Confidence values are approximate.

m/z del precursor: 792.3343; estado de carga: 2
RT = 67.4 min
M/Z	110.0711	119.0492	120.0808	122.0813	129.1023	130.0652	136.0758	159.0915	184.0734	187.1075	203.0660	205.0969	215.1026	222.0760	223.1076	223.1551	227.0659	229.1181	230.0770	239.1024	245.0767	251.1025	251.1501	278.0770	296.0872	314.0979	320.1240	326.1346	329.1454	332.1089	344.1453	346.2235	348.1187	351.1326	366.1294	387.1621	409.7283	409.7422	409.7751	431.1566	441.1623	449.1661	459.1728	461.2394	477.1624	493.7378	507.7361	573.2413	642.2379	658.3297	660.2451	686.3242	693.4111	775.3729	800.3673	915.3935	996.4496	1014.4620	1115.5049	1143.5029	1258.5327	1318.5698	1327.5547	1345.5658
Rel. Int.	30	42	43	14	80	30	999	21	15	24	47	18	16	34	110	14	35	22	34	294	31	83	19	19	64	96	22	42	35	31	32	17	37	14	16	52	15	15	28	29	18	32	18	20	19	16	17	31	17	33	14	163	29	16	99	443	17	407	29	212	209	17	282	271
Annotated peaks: 239.1024 is y2+ +YG; 326.1346 is y3+ +S; 441.1623 is y4+ +D; 387.1621 is b3+ +DDR; 573.2413 is b4+ +W; 686.3242 is b5+ +I; 800.3673 is b6+ +N; 915.3935 is b7+ +D; 1014.4620 is b8+ +V; 507.7361 is b8++; 1143.5029 is b9+ +E; 1258.5327 is b10+ +D; 1345.5658 is b11+ +S; 996.4496 is b8-H2O+; 1327.5547 is b11-H2O+; 203.0660 is a2+; 658.3297 is a5+; 1115.5049 is a9+; 187.1075 is internal-DV-CO; 215.1026 is internal-DV; 223.1076 is internal-SY-CO; 227.0659 is internal-ED-H2O; 229.1181 is internal-VE; 230.0770 is internal-ND; 245.0767 is internal-ED; 251.1025 is internal-SY; 314.0979 is internal-EDS-H2O; 329.1454 is internal-NDV; 332.1089 is internal-EDS; 344.1453 is internal-DVE; 348.1187 is internal-DSY-H2O; 366.1294 is internal-DSY; 459.1728 is internal-DVED; 136.0758 is imm Y; 159.0915 is imm W
Top hit: DDRWINDVEDSYG
Estimated confidence: 99%
Formula: C67H94N18O27
Theoretical neutral mass: 1582.6536 Da
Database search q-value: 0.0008
From protein: Sodium/potassium-transporting ATPase subunit alpha-1 (ATP1A1, P05023)
Position in protein: 891-903
Organism: Homo sapiens
Measured neutral mass: 1582.654 Da
Order taken from the database: D1-R3, Y12-G13

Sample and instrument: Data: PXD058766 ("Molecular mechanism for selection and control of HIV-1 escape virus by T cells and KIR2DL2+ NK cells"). Species listed for the study: Homo sapiens and Human immunodeficiency virus 1. The sample: strain: CD4.221-C*12:02; material: B lymphoblastoid cells; treatment: HIV-1 NL4-3 PolV472A infection; genotype: virus Pol V472A mutant; time: 3 days post infection; extract: HLA class I peptides (W6/32 immunoprecipitation); fraction: odd fraction pool. Sample preparation did not include digestion with a protease. The data come from Q Exactive HF.